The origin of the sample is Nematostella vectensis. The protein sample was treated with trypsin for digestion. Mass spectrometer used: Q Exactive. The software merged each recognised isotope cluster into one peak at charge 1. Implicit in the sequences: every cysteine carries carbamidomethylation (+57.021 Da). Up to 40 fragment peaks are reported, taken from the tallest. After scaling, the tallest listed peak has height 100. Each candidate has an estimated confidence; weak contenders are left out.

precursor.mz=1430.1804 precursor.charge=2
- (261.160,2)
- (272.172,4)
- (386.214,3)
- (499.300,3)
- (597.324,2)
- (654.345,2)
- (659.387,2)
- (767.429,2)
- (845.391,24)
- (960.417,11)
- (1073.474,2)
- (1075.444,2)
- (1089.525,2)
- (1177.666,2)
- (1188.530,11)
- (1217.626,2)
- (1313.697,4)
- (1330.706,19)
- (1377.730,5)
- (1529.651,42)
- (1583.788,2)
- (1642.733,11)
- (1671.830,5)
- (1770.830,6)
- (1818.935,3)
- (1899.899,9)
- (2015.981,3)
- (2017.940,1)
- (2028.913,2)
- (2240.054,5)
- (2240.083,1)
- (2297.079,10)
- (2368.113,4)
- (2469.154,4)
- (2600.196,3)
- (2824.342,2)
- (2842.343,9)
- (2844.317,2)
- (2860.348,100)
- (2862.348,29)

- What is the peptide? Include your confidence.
  - LFMTAGPLEEKLPEDIDDGCEINPR (confidence 0.99)

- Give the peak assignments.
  [(261.160, "b2"), (272.172, "y2"), (386.214, "y3"), (499.300, "y4"), (597.324, "internal PLEEK"), (845.391, "y7"), (960.417, "y8"), (1075.444, "y9"), (1089.525, "b10"), (1188.530, "y10"), (1217.626, "b11"), (1330.706, "b12"), (1529.651, "y13"), (1642.733, "y14"), (1671.830, "b15"), (1770.830, "y15"), (2028.913, "y17")]

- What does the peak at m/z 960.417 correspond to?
  m/z 960.417 is assigned as y8, that is, the last 8 residues (DGCEINPR), charge 1+.

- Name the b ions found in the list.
  b2, b10, b11, b12 and b15.

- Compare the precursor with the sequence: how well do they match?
  The calculated value is m/z 1430.1806, and the resulting error is -0.1 ppm.